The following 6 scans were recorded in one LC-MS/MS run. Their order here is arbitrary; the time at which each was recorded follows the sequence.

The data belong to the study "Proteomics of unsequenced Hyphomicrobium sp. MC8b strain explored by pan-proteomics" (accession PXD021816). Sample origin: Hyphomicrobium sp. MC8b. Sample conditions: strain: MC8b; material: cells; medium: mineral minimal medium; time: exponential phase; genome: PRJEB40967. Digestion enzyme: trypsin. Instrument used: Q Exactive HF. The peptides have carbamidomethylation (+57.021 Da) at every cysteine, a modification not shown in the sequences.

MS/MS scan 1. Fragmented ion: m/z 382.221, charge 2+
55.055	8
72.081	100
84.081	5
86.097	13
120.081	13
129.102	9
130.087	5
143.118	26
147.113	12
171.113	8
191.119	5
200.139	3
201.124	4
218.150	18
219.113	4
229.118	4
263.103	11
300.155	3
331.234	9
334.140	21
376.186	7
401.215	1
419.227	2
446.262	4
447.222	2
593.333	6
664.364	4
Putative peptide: VAFDLAK
P(correct): 99%
Runners-up: none found
Interpreted peaks: 72.081 (Imm-V), 84.081 (Imm-K-NH3), 86.097 (Imm-L/I), 120.081 (Imm-F), 129.102 (y1-H2O), 130.087 (y1-NH3), 143.118 (a2), 147.113 (y1), 171.113 (b2), 191.119 (internal AF-CO), 200.139 (y2-H2O), 201.124 (y2-NH3), 218.150 (y2), 219.113 (internal AF), 229.118 (internal DL), 263.103 (internal FD), 300.155 (internal DLA), 331.234 (y3), 334.140 (internal AFD), 376.186 (internal FDL), 446.262 (y4), 447.222 (internal AFDL), 593.333 (y5), 664.364 (y6)
Recorded at 42.6 min

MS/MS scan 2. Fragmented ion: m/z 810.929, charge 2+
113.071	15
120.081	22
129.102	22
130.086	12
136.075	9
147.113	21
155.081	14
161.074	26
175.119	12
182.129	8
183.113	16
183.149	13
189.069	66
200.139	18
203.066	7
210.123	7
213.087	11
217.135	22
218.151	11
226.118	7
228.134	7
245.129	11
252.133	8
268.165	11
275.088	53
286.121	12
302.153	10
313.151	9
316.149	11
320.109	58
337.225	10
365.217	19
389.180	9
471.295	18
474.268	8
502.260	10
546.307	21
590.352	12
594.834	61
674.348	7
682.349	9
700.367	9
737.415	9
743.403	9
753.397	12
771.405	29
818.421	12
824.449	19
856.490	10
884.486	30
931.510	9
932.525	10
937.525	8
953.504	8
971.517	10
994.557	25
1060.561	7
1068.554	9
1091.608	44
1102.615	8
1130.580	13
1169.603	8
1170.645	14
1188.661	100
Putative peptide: GMMLPPGLSFTAISAK
P(correct): 99%
Runners-up: none found
Interpreted peaks: 120.081 (Imm-F), 129.102 (y1-H2O), 130.086 (y1-NH3), 147.113 (y1), 155.081 (internal PG), 161.074 (a2), 189.069 (b2), 200.139 (y2-H2O), 217.135 (internal ML-CO), 218.151 (y2), 245.129 (internal ML), 252.133 (internal PPG), 268.165 (internal PGL), 320.109 (b3), 365.217 (internal LPPG), 471.295 (y5-H2O), 546.307 (y11^2), 590.352 (y6), 594.834 (y12^2), 737.415 (y7), 824.449 (y8), 937.525 (y9), 994.557 (y10), 1091.608 (y11), 1170.645 (y12-H2O), 1188.661 (y12)
Recorded at 81.6 min

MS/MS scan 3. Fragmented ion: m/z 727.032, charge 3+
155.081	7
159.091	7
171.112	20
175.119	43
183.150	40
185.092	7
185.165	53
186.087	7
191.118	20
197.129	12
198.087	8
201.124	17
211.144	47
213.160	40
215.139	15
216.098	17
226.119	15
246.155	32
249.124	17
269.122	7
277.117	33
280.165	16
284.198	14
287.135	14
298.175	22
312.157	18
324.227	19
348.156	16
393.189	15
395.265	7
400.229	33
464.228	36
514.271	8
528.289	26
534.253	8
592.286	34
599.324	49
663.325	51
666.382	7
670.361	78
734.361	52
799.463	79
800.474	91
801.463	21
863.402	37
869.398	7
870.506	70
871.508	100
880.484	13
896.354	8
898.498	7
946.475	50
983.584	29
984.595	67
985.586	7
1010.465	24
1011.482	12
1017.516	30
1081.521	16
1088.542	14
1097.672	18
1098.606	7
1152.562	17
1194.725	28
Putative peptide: IVANTLANTEAAFEAAQAM(ox)AR
P(correct): 99%
Runners-up: none found
Interpreted peaks: 175.119 (y1), 185.165 (a2), 213.160 (b2), 246.155 (y2), 269.122 (internal ANT-H2O), 284.198 (b3), 287.135 (internal ANT), 348.156 (internal AFE), 393.189 (y3), 400.229 (y4-CH4SO), 464.228 (y4), 528.289 (y5-CH4SO), 592.286 (y5), 599.324 (y6-CH4SO), 663.325 (y6), 666.382 (b7-NH3), 670.361 (y7-CH4SO), 734.361 (y7), 863.402 (y8), 870.506 (a9), 880.484 (b9-H2O), 898.498 (b9), 946.475 (y9-CH4SO), 1010.465 (y9), 1017.516 (y10-CH4SO), 1088.542 (y11-CH4SO)
Recorded at 74.7 min

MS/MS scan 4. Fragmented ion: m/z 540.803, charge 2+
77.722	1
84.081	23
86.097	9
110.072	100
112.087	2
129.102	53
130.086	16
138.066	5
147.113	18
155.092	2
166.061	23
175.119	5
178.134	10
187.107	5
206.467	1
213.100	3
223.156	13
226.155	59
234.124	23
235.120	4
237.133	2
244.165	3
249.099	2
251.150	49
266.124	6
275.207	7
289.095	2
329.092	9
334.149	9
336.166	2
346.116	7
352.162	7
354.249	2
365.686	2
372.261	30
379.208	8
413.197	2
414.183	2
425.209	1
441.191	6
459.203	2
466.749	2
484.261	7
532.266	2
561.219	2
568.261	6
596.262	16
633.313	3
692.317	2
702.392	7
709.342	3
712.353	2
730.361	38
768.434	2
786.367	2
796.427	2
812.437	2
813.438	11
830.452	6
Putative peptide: LHQCGLPKK
P(correct): 99%
Runners-up: none found
Interpreted peaks: 84.081 (Imm-K-NH3), 86.097 (Imm-L/I), 110.072 (Imm-H), 129.102 (y1-H2O), 130.086 (y1-NH3), 147.113 (y1), 223.156 (a2), 226.155 (internal PK), 251.150 (b2), 266.124 (internal HQ), 275.207 (y2), 289.095 (internal QC), 346.116 (internal QCG), 354.249 (y3-H2O), 372.261 (y3), 379.208 (b3), 459.203 (internal QCGL), 484.261 (y8^2), 568.261 (a5), 596.262 (b5), 692.317 (b6-NH3), 702.392 (y6), 709.342 (b6), 813.438 (y7-NH3), 830.452 (y7)
Likely also present: DVHPTHYGR, charge 2, m/z 541.26; its peaks: 175.119 (y1), 352.162 (b3), 532.266 (y4), 633.313 (y5), 730.361 (y6)
Recorded at 7.6 min

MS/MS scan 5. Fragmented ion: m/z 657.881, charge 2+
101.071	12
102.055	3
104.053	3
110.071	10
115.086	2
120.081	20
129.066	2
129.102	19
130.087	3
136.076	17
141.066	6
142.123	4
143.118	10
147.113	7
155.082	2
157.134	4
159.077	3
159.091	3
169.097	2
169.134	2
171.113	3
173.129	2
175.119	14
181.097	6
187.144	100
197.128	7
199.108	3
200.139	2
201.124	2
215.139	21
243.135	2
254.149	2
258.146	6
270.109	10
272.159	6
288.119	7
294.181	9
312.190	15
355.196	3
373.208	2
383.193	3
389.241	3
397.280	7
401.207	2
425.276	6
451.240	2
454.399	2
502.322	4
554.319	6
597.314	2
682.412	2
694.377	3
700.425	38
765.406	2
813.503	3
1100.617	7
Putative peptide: TLGTEIPTLIEK
P(correct): 99%
Runners-up: none found
Interpreted peaks: 102.055 (Imm-E), 129.102 (y1-H2O), 130.087 (y1-NH3), 141.066 (internal GT-H2O), 143.118 (internal LG-CO), 147.113 (y1), 159.077 (internal GT), 171.113 (internal LG), 181.097 (internal PT-H2O), 187.144 (a2), 197.128 (b2-H2O), 199.108 (internal PT), 215.139 (b2), 243.135 (internal EI), 254.149 (b3-H2O), 258.146 (y2-H2O), 270.109 (internal GTE-H2O), 272.159 (b3), 288.119 (internal GTE), 294.181 (internal IPT-H2O), 312.190 (internal IPT), 355.196 (b4-H2O), 373.208 (b4), 389.241 (y3), 425.276 (internal IPTL), 502.322 (y4), 554.319 (internal PTLIE), 682.412 (y6-H2O), 694.377 (b7-H2O), 700.425 (y6), 813.503 (y7), 1100.617 (y10)
Recorded at 67.8 min

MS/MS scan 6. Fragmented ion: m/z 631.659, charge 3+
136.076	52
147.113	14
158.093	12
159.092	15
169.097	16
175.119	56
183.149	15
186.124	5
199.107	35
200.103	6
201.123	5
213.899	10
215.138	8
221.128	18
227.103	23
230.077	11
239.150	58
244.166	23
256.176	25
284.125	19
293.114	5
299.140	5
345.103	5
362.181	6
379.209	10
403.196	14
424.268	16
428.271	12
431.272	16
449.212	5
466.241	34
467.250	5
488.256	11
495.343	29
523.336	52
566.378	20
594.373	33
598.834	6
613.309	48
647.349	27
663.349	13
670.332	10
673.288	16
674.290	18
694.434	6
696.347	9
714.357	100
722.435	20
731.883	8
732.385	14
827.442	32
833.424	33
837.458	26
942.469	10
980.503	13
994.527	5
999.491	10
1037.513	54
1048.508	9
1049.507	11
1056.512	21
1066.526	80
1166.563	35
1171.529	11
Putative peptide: VRPAVAQDGGDITFSGFR
P(correct): 99%
Runners-up: none found
Interpreted peaks: 158.093 (y1-NH3), 169.097 (internal PA), 175.119 (y1), 200.103 (internal AQ), 215.138 (internal IT), 230.077 (internal DGG), 239.150 (b2-NH3), 256.176 (b2), 345.103 (internal DGGD), 362.181 (y3-NH3), 379.209 (y3), 424.268 (b4), 449.212 (y4-NH3), 466.241 (y4), 467.250 (b10-H2O^2), 495.343 (a5), 523.336 (b5), 566.378 (a6), 594.373 (b6), 613.309 (y5), 694.434 (a7), 696.347 (y6-H2O), 714.357 (y6), 722.435 (b7), 827.442 (y7), 837.458 (b8), 942.469 (y8), 999.491 (y9), 1048.508 (b11-H2O), 1049.507 (b11-NH3), 1056.512 (y10), 1066.526 (b11), 1171.529 (y11)
Recorded at 54.3 min